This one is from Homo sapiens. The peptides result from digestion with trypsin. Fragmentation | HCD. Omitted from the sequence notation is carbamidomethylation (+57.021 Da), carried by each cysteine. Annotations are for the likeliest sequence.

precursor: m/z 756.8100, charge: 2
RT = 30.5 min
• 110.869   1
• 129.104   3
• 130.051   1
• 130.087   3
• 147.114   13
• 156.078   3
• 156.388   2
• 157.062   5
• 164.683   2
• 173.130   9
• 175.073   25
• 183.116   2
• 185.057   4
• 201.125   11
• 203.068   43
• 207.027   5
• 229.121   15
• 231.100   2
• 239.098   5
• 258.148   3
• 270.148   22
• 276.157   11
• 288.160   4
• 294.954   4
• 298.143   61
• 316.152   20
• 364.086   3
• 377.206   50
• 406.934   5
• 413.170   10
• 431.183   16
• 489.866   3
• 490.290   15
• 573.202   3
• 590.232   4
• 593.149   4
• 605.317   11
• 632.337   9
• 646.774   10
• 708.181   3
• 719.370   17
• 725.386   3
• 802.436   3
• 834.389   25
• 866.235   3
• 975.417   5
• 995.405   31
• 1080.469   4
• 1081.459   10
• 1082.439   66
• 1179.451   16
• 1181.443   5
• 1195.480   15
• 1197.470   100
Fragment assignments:
  147.114 y1
  276.157 y2
  377.206 y3
  490.290 y4
  605.317 y5
  995.405 y8
  1082.439 y9
  1197.470 y10
  203.068 b2
  316.152 b3
  431.183 b4
  129.104 y1-H2O
  130.087 y1-NH3
  258.148 y2-H2O
  1179.451 y10-H2O
  590.232 y10-H2O++
  646.774 y11-H2O++
  185.057 b2-H2O
  298.143 b3-H2O
  413.170 b4-H2O
  175.073 a2
  288.160 a3
  173.130 internal SI-CO
  183.116 internal SI-H2O
  201.125 internal SI
  229.121 internal ID
  231.100 internal TE
Possible peptides:
  DSIDSCDN(deam)DITEK (0.99)
Modified residues: deamidation on N8; Elemental formula: C58H93N15O30S; Mass error: +8.0 ppm; Intensity explained: 77%; Bonds covered: 9 of 12; Species: Homo sapiens; Order not shown by the fragments: D1-S2, C6-N8